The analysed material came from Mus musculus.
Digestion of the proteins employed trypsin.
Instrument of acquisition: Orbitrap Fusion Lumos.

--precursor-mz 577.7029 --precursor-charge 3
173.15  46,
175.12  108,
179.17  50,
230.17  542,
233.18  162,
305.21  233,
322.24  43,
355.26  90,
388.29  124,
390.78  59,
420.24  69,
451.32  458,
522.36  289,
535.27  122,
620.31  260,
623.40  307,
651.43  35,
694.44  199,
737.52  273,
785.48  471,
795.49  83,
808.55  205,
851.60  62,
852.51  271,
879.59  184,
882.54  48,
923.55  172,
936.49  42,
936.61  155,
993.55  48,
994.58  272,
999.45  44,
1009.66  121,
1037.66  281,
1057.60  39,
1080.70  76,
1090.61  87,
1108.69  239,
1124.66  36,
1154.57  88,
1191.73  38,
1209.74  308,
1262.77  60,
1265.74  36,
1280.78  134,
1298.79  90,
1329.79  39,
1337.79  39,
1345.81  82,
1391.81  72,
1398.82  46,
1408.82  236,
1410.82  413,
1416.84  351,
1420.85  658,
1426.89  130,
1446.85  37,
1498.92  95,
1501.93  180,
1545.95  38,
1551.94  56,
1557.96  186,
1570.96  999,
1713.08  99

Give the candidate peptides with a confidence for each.
[TMTpro]-K[TMTpro]AAGTATAK[TMTpro] [99%]

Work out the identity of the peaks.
{"intact tag": 305.21, "y1": 451.32, "y2": 522.36, "y3": 623.40, "y4": 694.44, "b1": 737.52, "y5": 795.49, "b2": 808.55, "a3": 851.60, "y6": 852.51, "b3": 879.59, "y7": 923.55, "b4": 936.61, "y8": 994.58, "a5": 1009.66, "b5": 1037.66, "a6": 1080.70, "b6": 1108.69, "b7-H2O": 1191.73, "b7": 1209.74, "b8-H2O": 1262.77, "b8": 1280.78}

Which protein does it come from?
Histone H1.4 (H1-4, P43274), residues 140 to 148.